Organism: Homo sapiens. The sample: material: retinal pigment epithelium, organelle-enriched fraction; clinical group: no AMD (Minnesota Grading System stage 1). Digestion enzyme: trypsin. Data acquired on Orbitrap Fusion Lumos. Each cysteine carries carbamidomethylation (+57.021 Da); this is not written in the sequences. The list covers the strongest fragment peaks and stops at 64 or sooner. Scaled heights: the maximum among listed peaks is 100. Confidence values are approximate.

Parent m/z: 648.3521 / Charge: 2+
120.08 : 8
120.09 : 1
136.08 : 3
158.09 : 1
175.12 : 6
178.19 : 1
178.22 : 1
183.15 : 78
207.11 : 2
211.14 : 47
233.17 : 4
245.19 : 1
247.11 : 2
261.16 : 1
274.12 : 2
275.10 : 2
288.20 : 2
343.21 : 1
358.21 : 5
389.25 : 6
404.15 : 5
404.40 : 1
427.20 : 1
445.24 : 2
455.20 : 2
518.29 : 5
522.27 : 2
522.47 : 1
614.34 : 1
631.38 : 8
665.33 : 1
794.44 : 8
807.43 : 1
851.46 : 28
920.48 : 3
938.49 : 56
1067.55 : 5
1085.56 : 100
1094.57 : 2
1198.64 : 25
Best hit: PLFSGYIETLR
Certainty: 99%
Lower-ranked matches: -
Modifications: none | Mass error: -1.9 ppm | Matched intensity: 93% | Bonds covered: 10 of 10 | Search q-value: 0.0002 | Protein match: Keratin, type II cuticular Hb5 (KRT85, P78386) | Location: 170-180 | Species: Homo sapiens | Precursor neutral mass: 1294.690 Da | Termini: one end was not made by the enzyme | Order not shown by the fragments: none
Annotated peaks: 120.08 = imm F | 136.08 = imm Y | 158.09 = y1-NH3 | 175.12 = y1 | 183.15 = a2 | 211.14 = b2 | 233.17 = LF-CO internal | 261.16 = LF internal | 288.20 = y2 | 358.21 = b3 | 389.25 = y3 | 445.24 = b4 | 518.29 = y4 | 631.38 = y5 | 665.33 = b6 | 794.44 = y6 | 851.46 = y7 | 920.48 = y8-H2O | 938.49 = y8 | 1067.55 = y9-H2O | 1085.56 = y9 | 1198.64 = y10